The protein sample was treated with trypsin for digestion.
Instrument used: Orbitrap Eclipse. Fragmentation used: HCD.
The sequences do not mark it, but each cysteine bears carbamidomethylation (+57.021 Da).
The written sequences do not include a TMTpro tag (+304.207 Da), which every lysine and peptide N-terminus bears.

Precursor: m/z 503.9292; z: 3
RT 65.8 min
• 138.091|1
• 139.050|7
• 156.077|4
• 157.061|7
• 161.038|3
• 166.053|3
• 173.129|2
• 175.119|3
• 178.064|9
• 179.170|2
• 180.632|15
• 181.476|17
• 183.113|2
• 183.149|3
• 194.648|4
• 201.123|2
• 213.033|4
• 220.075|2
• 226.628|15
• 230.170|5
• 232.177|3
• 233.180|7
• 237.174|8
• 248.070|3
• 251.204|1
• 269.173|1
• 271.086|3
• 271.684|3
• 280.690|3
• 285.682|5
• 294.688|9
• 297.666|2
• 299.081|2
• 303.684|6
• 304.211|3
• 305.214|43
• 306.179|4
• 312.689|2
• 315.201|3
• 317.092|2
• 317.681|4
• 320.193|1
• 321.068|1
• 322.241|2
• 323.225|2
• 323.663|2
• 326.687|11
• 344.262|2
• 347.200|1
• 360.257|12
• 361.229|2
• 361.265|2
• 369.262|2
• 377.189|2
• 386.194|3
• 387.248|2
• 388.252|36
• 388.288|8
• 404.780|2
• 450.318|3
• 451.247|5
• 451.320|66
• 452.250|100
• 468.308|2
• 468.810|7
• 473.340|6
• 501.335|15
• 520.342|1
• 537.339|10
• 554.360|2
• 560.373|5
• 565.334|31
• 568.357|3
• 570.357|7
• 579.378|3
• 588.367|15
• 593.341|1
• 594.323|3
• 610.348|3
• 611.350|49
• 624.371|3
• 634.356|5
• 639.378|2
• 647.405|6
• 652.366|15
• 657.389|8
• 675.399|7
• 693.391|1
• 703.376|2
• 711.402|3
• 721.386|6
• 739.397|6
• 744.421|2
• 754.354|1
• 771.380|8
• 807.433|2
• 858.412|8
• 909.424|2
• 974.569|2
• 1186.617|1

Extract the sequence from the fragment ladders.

The uncharged mass of the precursor at m/z 503.9292 (3+) is 1508.766 Da.

Here is the y series, read from the C-terminus and starting from water plus a proton (19.018):
y1 451.320: +432.302 = K(+304.21)
y2 611.350: +160.030 = C(+57.02)
y3 771.380: +160.030 = C(+57.02)
y4 858.412: +87.032 = S
Taking the last y ion from MH+ leaves 651.36 = residues left unassigned

b ions, from the N-terminus, starting at a proton (1.007):
b1 452.250: +451.243 = M(+15.99) with the terminal +304.21
b2 565.334: +113.084 = L/I
b3 652.366: +87.032 = S
b4 739.397: +87.031 = S
From the last b ion to the whole peptide (MH+ - H2O): 752.37 = residues left unassigned

M(+15.99)LSSCCK matches; calculated mass 1508.765 Da. These steps cannot tell L from I.

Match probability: 0.99
Ion assignments: 452.250 [b1], 451.320 [y1], 611.350 [y2], 305.214 [cleaved tag], 565.334 [b2], 501.335 [b2-CH4SO], 588.367 [b3-CH4SO], 652.366 [b3], 537.339 [a2], 771.380 [y3], 858.412 [y4], 675.399 [b4-CH4SO], 739.397 [b4], 721.386 [b4-H2O], 634.356 [b3-H2O], 306.179 [y2(2+)], 624.371 [a3], 248.070 [int. SC], 711.402 [a4], 386.194 [y3(2+)], 594.323 [y2-NH3], 297.666 [y2-NH3(2+)], 173.129 [int. LS-CO], 220.075 [int. SC-CO], 183.113 [int. LS-H2O], 201.123 [int. LS], 754.354 [y3-NH3], 593.341 [y2-H2O], 321.068 [int. CC]